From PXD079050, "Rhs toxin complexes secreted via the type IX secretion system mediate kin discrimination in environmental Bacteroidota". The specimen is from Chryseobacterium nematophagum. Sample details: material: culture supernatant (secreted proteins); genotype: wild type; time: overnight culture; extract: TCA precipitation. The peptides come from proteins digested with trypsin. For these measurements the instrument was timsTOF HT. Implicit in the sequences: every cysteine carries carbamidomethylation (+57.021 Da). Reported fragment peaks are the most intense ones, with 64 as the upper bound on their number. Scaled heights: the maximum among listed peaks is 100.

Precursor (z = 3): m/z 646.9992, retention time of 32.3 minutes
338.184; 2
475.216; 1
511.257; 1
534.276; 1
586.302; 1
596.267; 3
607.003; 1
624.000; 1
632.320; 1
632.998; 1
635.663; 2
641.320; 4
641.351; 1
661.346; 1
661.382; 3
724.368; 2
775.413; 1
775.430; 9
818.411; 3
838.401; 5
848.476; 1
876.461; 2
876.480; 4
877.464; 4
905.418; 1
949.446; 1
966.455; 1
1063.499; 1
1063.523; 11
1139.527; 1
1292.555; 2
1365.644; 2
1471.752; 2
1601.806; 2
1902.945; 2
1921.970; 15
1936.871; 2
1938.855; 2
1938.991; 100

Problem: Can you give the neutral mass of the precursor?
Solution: Taking the proton mass 1.00728 off the m/z and then multiplying by 3 gives 1937.976 Da.

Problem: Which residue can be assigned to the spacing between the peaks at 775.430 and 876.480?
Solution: The spacing comes out at 101.050. That corresponds to threonine (T), residue mass 101.048.

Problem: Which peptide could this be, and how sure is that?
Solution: FRFPLNTPQNKEEYR
ID confidence: near certain, 99%

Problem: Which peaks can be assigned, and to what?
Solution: 1938.991 -> p | 1063.523 -> y8 | 775.430 -> b6 | 838.401 -> y6 | 641.320 -> p-NH3^3+ | 876.480 -> b7 | 818.411 -> y13^2+ | 596.267 -> y4 | 661.382 -> b5 | 338.184 -> y2 | 1601.806 -> b13 | 724.368 -> y5 | 966.455 -> y7 | 949.446 -> y7-NH3 | 475.216 -> y7-NH3^2+ | 848.476 -> a7